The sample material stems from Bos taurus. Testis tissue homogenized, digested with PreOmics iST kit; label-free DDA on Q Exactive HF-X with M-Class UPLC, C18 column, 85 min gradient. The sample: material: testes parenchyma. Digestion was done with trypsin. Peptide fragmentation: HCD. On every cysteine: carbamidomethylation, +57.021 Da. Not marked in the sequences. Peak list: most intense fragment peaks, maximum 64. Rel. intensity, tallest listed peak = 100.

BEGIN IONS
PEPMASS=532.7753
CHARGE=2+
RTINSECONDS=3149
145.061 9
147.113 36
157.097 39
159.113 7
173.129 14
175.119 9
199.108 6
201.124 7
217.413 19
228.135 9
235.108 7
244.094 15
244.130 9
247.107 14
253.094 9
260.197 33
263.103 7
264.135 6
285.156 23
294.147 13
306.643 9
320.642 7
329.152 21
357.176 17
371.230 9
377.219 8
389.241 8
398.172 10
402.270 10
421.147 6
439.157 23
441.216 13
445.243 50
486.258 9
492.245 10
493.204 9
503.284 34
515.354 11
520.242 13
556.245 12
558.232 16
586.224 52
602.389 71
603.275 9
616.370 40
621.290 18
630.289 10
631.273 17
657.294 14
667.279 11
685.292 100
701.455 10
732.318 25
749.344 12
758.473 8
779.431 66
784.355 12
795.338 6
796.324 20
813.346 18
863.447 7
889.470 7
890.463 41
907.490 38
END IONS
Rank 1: FDELYHLK, probability 0.90
PTMs: none | Formula: C51H73N11O14 | Calculated monoisotopic mass: 1063.5338 Da | Precursor error: +2.1 ppm | Explained intensity: 7% | Cleavages seen: 3 of 7 | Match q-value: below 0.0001 | From protein: DLG associated protein 4 (DLGAP4, A0A3Q1NE17) | Taxon: Bos taurus | Precursor neutral mass: 1063.536 Da
Identified fragments: 147.113 = y1, 235.108 = a2, 260.197 = y2, 263.103 = b2
Looks chimeric with: GVQYLNEIK, 2+, precursor 532.29. Ions: 157.097 = b2, 285.156 = b3, 389.241 = y3, 503.284 = y4, 616.370 = y5, 779.431 = y6, 907.490 = y7